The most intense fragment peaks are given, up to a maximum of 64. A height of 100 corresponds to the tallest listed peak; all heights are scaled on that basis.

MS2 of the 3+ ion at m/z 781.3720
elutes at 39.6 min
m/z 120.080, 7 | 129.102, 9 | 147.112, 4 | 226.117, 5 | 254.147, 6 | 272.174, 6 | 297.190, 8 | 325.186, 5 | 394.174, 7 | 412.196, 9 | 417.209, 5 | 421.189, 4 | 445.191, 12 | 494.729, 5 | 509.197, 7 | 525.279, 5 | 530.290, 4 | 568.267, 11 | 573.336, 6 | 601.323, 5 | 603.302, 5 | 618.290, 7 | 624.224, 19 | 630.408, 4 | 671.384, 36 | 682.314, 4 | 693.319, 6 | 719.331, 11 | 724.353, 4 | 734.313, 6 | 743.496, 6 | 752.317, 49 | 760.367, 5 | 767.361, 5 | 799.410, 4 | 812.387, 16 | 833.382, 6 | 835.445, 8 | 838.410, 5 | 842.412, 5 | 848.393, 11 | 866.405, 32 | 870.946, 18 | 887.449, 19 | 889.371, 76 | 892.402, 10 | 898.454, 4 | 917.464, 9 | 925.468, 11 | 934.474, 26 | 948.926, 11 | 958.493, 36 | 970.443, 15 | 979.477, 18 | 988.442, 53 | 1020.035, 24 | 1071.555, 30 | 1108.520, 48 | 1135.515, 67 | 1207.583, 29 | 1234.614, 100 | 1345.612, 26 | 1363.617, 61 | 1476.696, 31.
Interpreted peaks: y1+ at 147.112 | y3+ at 394.174 | y4+ at 509.197 | y5+ at 624.224 | y6+ at 752.317 | y7+ at 889.371 | y7++ at 445.191 | y8+ at 988.442 | y8++ at 494.729 | y9+ at 1135.515 | y9++ at 568.267 | y11+ at 1363.617 | y11++ at 682.314 | y12+ at 1476.696 | y13++ at 812.387 | y14++ at 892.402 | y15++ at 948.926 | b6+ at 719.331 | b7+ at 866.405 | b8+ at 979.477 | b9+ at 1108.520 | b10+ at 1207.583 | b15++ at 917.464 | y1-H2O+ at 129.102 | y6-H2O+ at 734.313 | y8-H2O+ at 970.443 | y11-H2O+ at 1345.612 | b7-H2O+ at 848.393 | a7+ at 838.410 | internal-LC(cam)F at 421.189 | imm(F) at 120.080
Best hit: KTDTLC(cam)FIEVFVHKDDC(cam)SK
Conf.: confident
Modified residues: carbamidomethylation on C6 and carbamidomethylation on C17; Intensity explained: 61%; Cleavages seen: 14 of 18

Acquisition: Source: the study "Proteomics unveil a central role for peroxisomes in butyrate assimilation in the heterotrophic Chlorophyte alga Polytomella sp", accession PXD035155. Derived from Polytomella sp. SAG 198.80. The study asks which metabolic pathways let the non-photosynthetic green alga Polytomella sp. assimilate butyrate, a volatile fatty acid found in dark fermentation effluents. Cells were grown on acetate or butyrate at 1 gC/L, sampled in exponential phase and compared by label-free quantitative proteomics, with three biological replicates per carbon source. Sample conditions: strain: SAG 198.80; material: cells; medium: HAP medium with acetate (1 gC/L); time: exponential growth phase. Digestion enzyme: trypsin. MS instrument: Q Exactive HF.